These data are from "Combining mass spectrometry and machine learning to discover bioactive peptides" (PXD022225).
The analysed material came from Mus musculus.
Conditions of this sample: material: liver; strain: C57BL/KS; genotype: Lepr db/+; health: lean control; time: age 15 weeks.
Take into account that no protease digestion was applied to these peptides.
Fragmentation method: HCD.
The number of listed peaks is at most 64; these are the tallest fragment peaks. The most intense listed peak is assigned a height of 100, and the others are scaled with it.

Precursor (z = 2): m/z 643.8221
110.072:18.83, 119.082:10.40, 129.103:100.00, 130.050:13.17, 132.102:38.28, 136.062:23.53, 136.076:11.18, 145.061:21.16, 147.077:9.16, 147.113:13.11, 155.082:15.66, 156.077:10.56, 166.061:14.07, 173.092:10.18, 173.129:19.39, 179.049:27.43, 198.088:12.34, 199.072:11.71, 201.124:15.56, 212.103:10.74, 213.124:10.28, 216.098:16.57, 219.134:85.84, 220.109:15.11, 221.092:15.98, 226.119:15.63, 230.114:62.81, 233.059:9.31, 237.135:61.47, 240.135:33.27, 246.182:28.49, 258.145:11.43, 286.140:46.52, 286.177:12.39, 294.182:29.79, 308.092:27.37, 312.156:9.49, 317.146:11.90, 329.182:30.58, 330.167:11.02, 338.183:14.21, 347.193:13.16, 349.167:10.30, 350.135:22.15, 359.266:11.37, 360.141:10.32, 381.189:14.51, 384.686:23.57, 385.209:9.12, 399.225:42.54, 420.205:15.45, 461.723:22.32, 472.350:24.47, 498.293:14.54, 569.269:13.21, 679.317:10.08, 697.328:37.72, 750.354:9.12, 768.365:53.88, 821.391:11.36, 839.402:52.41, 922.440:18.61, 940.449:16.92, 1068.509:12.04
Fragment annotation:
imm. H: 110.072
y1: 132.102
int. GS: 145.061
int. AT-H2O: 155.082
int. AT: 173.092
int. QS-H2O: 198.088
y2-H2O: 201.124
int. TQ-H2O: 212.103
int. QS: 216.098
y2: 219.134
int. TQ: 230.114
b2: 237.135
int. TQS: 317.146
y3-H2O: 329.182
y3-NH3: 330.167
b3: 338.183
y3: 347.193
b8(2+): 349.167
b9(2+): 384.686
b10(2+): 420.205
b11-H2O(2+): 461.723
b6: 569.269
b8-H2O: 679.317
b8: 697.328
b9-H2O: 750.354
b9: 768.365
b10-H2O: 821.391
b10: 839.402
b11-H2O: 922.440
b11: 940.449
b12: 1068.509
Putative peptide: VHTGSSGAAATQSL [high]
Theoretical neutral mass: 1285.6262 Da
Precursor mass error: +2.6 ppm
Intensity explained: 53%
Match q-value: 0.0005
Precursor neutral mass: 1285.630 Da
Order not fixed by the main ion series: V1-H2, G4-S6, G7-A8